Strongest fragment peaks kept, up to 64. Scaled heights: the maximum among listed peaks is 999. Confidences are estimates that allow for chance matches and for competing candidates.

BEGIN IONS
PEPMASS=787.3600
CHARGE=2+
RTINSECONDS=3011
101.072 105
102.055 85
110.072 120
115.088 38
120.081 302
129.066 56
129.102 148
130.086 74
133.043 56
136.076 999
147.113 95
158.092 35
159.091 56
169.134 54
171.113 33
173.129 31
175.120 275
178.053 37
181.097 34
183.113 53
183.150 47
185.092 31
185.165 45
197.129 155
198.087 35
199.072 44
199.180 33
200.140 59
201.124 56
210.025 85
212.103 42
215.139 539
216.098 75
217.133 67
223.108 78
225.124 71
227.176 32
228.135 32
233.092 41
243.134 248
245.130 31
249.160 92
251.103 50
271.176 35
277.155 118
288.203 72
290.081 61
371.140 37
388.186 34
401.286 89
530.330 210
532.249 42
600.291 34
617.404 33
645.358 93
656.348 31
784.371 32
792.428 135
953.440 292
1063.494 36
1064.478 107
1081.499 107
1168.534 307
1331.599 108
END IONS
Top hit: ELYSQ(deam)C(cam)FDELIR (0.90)
Error: -4.8 ppm
Species: Homo sapiens
Neutral mass: 1572.705 Da
Residues the ladder does not order: E1-L2, Q5-C6
Interpreted peaks:
ion	m/z
y1	175.12
y2	288.20
y3	401.29
y4	530.33
y5	645.36
y6	792.43
y8	1081.50
y9	1168.53
y10	1331.60
b2	243.13
y1-17	158.09
y2-17	271.18
y8-18	1063.49
y8-17	1064.48
y8-18^2	532.25
b2-18	225.12
b3-18	388.19
a1	102.06
a2	215.14
int(LI-28)	199.18
int(YS-28)	223.11
int(LI)	227.18
int(YS-18)	233.09
int(LY-28)	249.16
int(YS)	251.10
int(LY)	277.16
int(Q(deam)C(cam))	290.08
imm(F)	120.08
imm(C(cam))	133.04
imm(Y)	136.08

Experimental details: Sample organism: Homo sapiens. The sample: material: ejaculated spermatozoa. Digestion was done with trypsin. Fragmentation technique: HCD.